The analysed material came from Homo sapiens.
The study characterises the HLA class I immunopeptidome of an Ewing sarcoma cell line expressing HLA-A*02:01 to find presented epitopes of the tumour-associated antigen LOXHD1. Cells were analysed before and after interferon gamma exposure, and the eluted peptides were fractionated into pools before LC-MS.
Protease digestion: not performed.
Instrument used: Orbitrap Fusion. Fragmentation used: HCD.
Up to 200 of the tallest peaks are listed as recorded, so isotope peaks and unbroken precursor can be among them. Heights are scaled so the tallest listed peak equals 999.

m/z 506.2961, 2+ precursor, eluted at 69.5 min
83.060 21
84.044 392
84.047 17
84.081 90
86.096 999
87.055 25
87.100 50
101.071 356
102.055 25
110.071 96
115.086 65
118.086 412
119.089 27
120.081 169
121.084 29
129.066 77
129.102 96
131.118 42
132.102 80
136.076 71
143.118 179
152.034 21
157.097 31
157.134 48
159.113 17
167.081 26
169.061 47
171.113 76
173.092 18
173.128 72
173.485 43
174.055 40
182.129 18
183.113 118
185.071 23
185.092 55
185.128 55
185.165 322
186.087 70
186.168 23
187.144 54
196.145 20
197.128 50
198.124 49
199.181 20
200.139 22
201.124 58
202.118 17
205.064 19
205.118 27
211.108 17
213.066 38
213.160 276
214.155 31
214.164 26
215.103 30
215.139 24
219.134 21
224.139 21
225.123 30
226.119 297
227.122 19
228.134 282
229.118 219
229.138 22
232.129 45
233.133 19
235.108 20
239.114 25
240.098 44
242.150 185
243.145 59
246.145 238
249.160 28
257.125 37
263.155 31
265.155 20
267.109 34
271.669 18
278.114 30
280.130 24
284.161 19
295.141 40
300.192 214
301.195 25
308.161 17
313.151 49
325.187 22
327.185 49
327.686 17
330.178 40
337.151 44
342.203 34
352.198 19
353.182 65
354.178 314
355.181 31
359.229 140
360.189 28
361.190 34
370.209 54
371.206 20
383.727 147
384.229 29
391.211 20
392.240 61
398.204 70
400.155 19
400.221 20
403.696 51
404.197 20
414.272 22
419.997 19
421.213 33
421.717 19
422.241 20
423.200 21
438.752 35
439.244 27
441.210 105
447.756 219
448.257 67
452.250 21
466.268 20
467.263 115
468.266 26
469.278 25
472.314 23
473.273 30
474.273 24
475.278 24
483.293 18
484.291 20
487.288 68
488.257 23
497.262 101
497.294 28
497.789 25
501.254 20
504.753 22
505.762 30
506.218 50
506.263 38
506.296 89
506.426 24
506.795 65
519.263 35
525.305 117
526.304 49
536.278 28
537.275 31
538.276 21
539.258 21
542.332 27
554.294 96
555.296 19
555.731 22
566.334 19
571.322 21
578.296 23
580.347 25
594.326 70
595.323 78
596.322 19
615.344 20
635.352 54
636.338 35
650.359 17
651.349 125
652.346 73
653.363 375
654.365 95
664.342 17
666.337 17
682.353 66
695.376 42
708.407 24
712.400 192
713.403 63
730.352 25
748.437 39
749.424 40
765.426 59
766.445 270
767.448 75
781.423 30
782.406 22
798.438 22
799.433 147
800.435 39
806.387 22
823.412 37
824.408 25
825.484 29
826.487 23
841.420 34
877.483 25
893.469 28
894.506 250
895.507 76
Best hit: VLSPQQLQV
Estimated probability: 99%
Mods: none; Molecular formula: C45H78N12O14; Calculated monoisotopic mass: 1010.5760 Da; Precursor mass error: +1.6 ppm; Residues whose order the peaks leave open: V1-L2
What each peak is:
y1 118.086
y2 246.145
y3 359.229
y4 487.288
y5 615.344
y6 712.400
y7 799.433
b2 213.160
b3 300.192
b5 525.305
b6 653.363
b7 766.445
b8 894.506
y2-H2O 228.134
y2-NH3 229.118
y3-NH3 342.203
y4-H2O 469.278
y6-NH3 695.376
y7-H2O 781.423
y7-NH3 782.406
b6-H2O 635.352
b6-NH3 636.338
b7-H2O 748.437
b7-NH3 749.424
b8-NH3 877.483
a2 185.165
parent-H2O++ 497.294
parent++ 506.296
int. SP-CO 157.097
int. SP-H2O 167.081
int. LS-CO 173.128
int. LS-H2O 183.113
int. SP 185.092
int. PQ-CO 198.124
int. LS 201.124
int. QL-CO 214.155
int. PQ 226.119
int. QL 242.150
int. QQ 257.125
int. SPQ-H2O 295.141
int. SPQ 313.151
int. PQQ 354.178
int. QQL 370.209
int. SPQQ 441.210
int. PQQL 467.263
int. PQQLQ 595.323
imm(Q-NH3) 84.044
imm(L/I) 86.096
imm(Q) 101.071
imm(L/I) isotope 87.100
y1 isotope 119.089
a2 isotope 186.168
b2 isotope 214.164
int. PQ isotope 227.122
y2-H2O isotope 229.138
b3 isotope 301.195
int. PQQ isotope 355.181
int. PQQL isotope 468.266
parent++ isotope 506.795
b5 isotope 526.304
int. PQQLQ isotope 596.322
b6 isotope 654.365
y6 isotope 713.403
b7 isotope 767.448
y7 isotope 800.435
b8 isotope 895.507